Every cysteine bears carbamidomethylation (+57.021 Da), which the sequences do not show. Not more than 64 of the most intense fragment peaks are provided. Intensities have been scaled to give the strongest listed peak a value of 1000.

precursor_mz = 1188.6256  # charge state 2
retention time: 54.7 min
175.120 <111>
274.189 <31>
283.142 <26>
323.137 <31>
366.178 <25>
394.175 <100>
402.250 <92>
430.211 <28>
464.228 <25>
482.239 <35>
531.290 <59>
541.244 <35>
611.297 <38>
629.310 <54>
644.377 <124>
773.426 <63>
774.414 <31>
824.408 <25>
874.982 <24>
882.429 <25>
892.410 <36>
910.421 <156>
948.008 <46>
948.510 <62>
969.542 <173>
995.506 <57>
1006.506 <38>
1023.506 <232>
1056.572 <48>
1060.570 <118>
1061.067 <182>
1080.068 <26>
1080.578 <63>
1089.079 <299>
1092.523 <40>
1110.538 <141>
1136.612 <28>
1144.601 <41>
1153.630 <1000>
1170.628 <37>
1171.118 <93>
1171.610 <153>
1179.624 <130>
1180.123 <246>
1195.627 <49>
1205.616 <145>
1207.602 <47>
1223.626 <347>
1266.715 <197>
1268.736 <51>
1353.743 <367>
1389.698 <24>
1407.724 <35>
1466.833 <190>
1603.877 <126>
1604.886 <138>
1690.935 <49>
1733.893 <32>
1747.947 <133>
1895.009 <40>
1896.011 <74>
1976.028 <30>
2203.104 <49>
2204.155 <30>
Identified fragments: 175.120: y1 | 274.189: y2 | 283.142: internal-QGP | 394.175: b5-NH3 | 402.250: y3 | 430.211: internal-PGAFG | 464.228: b6-H2O | 482.239: b6 | 531.290: y4 | 611.297: b7-H2O | 629.310: b7 | 644.377: y5 | 773.426: y6 | 882.429: a10 | 892.410: b10-H2O | 910.421: b10 | 948.008: y17(2+) | 948.510: y17(2+) 13C | 969.542: y8 | 995.506: a11 | 1023.506: b11 | 1056.572: y9 | 1060.570: y20(2+) | 1061.067: y20(2+) 13C | 1080.068: y21-H2O(2+) | 1080.578: y21-H2O(2+) 13C | 1089.079: y21(2+) | 1092.523: b12-H2O | 1110.538: b12 | 1136.612: y10-NH3 | 1144.601: y22-NH3(2+) | 1153.630: y10 | 1179.624: precursor-H2O(2+) | 1180.123: precursor-NH3(2+) | 1195.627: a13 | 1205.616: b13-H2O | 1223.626: b13 | 1266.715: y11 | 1353.743: y12 | 1389.698: b15-H2O | 1407.724: b15 | 1466.833: y13 | 1603.877: y14 | 1604.886: y14 13C | 1690.935: y15 | 1747.947: y16 | 1895.009: y17 | 1896.011: y17 13C
Putative peptide: AQGPGAFGSHLSLPSPVELEQVR
Reliability: confident
Next best: n/a
Modified residues: none; Formula: C105H166N30O33; Precursor error: +5.6 ppm; Explained intensity: 89%; Backbone bonds with an ion: 18 of 22; Protein: Ras and Rab interactor 1 (RIN1, Q13671); Position in protein: 474-496; Species: Homo sapiens; Measured neutral mass: 2375.237 Da

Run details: Biological source: Homo sapiens. The proteins were cleaved with trypsin. Fragmentation was done with HCD.